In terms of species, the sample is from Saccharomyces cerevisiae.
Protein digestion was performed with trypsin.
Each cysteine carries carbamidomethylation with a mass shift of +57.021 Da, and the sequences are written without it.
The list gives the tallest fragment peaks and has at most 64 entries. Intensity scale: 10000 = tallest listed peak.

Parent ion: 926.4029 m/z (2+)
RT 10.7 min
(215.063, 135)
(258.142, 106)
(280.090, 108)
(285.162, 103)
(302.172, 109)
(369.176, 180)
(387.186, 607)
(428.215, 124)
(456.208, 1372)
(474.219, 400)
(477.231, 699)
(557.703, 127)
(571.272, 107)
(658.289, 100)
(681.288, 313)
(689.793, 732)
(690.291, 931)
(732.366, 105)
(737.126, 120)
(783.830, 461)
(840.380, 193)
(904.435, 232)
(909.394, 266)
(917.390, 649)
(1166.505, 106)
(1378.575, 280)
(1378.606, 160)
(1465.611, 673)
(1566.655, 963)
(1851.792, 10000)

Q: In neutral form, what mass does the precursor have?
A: The calculation (m/z − 1.00728) × 2 returns 1850.791 Da.

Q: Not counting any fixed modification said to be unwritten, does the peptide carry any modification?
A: Yes. Modification entry: oxidation on M9.

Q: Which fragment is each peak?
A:
| m/z | ion |
|---|---|
| 258.142 | a3 |
| 302.172 | internal-LTS |
| 369.176 | b4-H2O |
| 387.186 | b4 |
| 428.215 | internal-ENAI |
| 456.208 | b5-H2O |
| 474.219 | b5 |
| 477.231 | y4 |
| 571.272 | b6 |
| 689.793 | y12(2+) |
| 690.291 | y12(2+) isotope |
| 783.830 | y14(2+) |
| 840.380 | y15(2+) |
| 904.435 | y8 |
| 917.390 | parent-H2O(2+) |
| 1166.505 | y10 |
| 1378.575 | y12 |
| 1465.611 | y13 |
| 1566.655 | y14 |
| 1851.792 | parent |

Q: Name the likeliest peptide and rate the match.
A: GDLTSPDDM[Oxidation]ENAINESK
Conf.: 99%
Close rivals: none in contention